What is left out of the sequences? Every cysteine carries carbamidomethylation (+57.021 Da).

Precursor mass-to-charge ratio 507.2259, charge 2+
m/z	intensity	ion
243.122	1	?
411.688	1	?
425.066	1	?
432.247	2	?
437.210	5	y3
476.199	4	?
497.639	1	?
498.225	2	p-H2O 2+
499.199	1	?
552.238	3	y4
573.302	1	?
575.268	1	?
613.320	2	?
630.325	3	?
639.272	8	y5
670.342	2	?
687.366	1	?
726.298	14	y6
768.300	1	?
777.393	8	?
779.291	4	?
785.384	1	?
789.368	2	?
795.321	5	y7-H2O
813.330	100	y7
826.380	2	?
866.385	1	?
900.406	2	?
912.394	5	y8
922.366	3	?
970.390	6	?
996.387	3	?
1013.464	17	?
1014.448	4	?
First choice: TVSSSDFDR (high, 99%)
Elemental formula: C41H64N12O18
Monoisotopic mass: 1012.4462 Da
Mass error: -8.8 ppm
Explained intensity: 66%
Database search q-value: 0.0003
From protein: Uncharacterized protein (PDIGIT_LOCUS8847, A0A9W4UJD2)
Residues: 700-708
Taxon: Periconia digitata
Neutral mass: 1012.437 Da
Stretches of unproven order: F7-R9

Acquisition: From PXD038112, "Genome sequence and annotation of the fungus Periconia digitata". In terms of species, the sample is from Periconia digitata. Protein cleavage by trypsin. The mass spectrometer used for acquisition was timsTOF Pro.